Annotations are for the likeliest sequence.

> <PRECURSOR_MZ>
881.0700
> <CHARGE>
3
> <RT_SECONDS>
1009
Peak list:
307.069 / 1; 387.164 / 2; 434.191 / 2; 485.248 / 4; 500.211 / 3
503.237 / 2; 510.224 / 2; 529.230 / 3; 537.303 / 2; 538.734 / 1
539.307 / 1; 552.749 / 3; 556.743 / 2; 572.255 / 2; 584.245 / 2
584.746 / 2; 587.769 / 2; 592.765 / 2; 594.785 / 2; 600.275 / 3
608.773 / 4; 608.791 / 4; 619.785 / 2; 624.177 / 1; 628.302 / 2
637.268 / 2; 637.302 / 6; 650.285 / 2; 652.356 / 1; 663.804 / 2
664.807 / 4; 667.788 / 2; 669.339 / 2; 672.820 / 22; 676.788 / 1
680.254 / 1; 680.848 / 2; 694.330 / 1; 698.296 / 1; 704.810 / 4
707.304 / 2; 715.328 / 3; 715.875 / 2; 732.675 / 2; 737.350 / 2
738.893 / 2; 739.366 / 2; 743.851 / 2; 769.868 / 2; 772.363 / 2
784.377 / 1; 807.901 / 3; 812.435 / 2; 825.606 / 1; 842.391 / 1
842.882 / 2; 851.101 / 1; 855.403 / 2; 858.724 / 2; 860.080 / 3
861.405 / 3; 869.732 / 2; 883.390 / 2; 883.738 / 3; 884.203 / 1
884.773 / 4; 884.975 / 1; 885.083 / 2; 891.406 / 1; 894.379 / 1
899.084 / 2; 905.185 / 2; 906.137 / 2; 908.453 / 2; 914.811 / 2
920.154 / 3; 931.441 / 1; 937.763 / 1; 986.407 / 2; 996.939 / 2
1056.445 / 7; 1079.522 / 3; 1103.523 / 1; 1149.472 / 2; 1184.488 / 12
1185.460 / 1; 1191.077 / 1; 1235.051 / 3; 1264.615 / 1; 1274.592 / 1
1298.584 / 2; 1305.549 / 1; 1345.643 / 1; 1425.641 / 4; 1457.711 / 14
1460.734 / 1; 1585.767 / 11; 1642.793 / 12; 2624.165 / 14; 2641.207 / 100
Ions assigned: 485.248 = y3 +YFR, 600.275 = y4 +D, 500.211 = y8^2+, 1056.445 = y9 +G, 1184.488 = y10 +Q, 1425.641 = y13 +GAL, 769.868 = y14^2+ +L, 996.939 = y18^2+, 608.791 = b11^2+, 637.302 = b12^2+ +G, 672.820 = b13^2+ +A, 1457.711 = b14 +L, 1585.767 = b15 +Q, 1642.793 = b16 +G, 584.245 = y10-NH3^2+, 704.810 = y13-NH3^2+, 628.302 = b12-H2O^2+, 784.377 = b15-H2O^2+, 2641.207 = precursor, 584.746 = y10-NH3^2+ iso1
Sequences that fit:
1) VVAQHNYM(+15.99)SGLGALQGDT(-18.01)SNDYFR: 15%
2) VVAQHNYM(+15.99)SGLGALQGDTS(-18.01)NDYFR: 10%
3) VVAQHNYM(+15.99)SGLGALQGD(-18.01)TSNDYFR: 10%

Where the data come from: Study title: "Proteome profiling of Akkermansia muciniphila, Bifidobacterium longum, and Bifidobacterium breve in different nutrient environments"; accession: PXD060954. Organism(s): Akkermansia muciniphila ATCC BAA-835. Sample details: strain: ATCC BAA-835; treatment: monoculture; medium: BHI base medium; material: cell pellet; time: 24 h. The sample was digested using trypsin. The instrument in this experiment was timsTOF Pro.